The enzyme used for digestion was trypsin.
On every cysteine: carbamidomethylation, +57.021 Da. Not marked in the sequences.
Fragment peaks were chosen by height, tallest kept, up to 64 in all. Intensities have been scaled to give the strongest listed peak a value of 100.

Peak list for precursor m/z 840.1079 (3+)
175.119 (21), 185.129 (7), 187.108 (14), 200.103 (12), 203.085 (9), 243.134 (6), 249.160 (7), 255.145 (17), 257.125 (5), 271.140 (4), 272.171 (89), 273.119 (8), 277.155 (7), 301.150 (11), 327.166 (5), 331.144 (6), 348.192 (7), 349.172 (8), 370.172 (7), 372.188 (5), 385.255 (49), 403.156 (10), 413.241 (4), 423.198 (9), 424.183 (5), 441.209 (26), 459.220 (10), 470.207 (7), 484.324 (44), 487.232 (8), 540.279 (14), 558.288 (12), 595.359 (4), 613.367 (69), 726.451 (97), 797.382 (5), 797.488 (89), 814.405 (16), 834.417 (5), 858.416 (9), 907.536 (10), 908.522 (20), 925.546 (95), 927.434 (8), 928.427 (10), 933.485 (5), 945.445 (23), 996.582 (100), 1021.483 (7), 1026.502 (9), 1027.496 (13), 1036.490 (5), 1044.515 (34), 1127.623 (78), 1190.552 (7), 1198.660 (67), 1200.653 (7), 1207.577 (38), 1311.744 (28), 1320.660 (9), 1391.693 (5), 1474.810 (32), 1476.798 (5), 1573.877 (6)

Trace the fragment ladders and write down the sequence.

The precursor's neutral mass is 2517.302 Da, given m/z 840.1079 and charge 3+.

The y series goes from the C-terminus, and its starting value is water plus a proton (19.018):
y1 175.119: +156.101 = R
y2 272.171: +97.052 = P
y3 385.255: +113.084 = L/I
y4 484.324: +99.069 = V
y5 613.367: +129.043 = E
y6 726.451: +113.084 = L/I
y7 797.488: +71.037 = A
y8 925.546: +128.058 = Q
y9 996.582: +71.036 = A
y10 1127.623: +131.041 = M
y11 1198.660: +71.037 = A
y12 1311.744: +113.084 = L/I
y13 1474.810: +163.066 = Y
y14 1573.877: +99.067 = V
The gap from the last y ion to the whole peptide (MH+) is 944.43, which corresponds to unidentified residues

Starting from a proton (1.007), the b series reads from the N-terminus:
b2 187.108: +186.101 = perhaps S + V (order unknown)
b3 301.150: +114.042 = N
b5 459.220: +158.070 = perhaps A + S, or G + T (order unknown)
b6 558.288: +99.068 = V
b8 814.405: +256.117 = possibly Q + Q
b9 945.445: +131.040 = M
b10 1044.515: +99.070 = V
b11 1207.577: +163.062 = Y
b12 1320.660: +113.083 = L/I
b13 1391.693: +71.033 = A

The steps fix {186.101}N{158.070}V{256.117}MVYLAMAQALEVLPR, where a mass stands for residues that they leave open. I and L are not distinguished.

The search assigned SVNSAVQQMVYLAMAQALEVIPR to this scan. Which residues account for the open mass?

SV accounts for the 186.101 gap (calc. 186.100).
SA accounts for the 158.070 gap (calc. 158.069).
QQ accounts for the 256.117 gap (calc. 256.117).
Whole peptide: calculated 2517.308 Da, measured 2517.302.

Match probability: 99%
Fragment matches: {"y1": 175.119, "internal-LA": 185.129, "b2": 187.108, "internal-AQ": 200.103, "internal-AM": 203.085, "internal-LE": 243.134, "internal-YL-CO": 249.160, "y2-NH3": 255.145, "internal-QQ": 257.125, "internal-AQA": 271.140, "y2": 272.171, "internal-NSA": 273.119, "internal-YL": 277.155, "b3": 301.150, "internal-MAQ": 331.144, "internal-YLA": 348.192, "b4-H2O": 370.172, "internal-VNSA": 372.188, "y3": 385.255, "internal-ALEV": 413.241, "b5-H2O": 441.209, "b5": 459.220, "y4": 484.324, "internal-VQQM": 487.232, "b6-H2O": 540.279, "b6": 558.288, "y5-H2O": 595.359, "y5": 613.367, "y6": 726.451, "b8-NH3": 797.382, "y7": 797.488, "b8": 814.405, "y8-H2O": 907.536, "y8-NH3": 908.522, "y8": 925.546, "b9-H2O": 927.434, "b9-NH3": 928.427, "b9": 945.445, "y9": 996.582, "b10-H2O": 1026.502, "b10-NH3": 1027.496, "b10": 1044.515, "y10": 1127.623, "b11-NH3": 1190.552, "y11": 1198.660, "b11": 1207.577, "y12": 1311.744, "b12": 1320.660, "b13": 1391.693, "y13": 1474.810, "y14": 1573.877}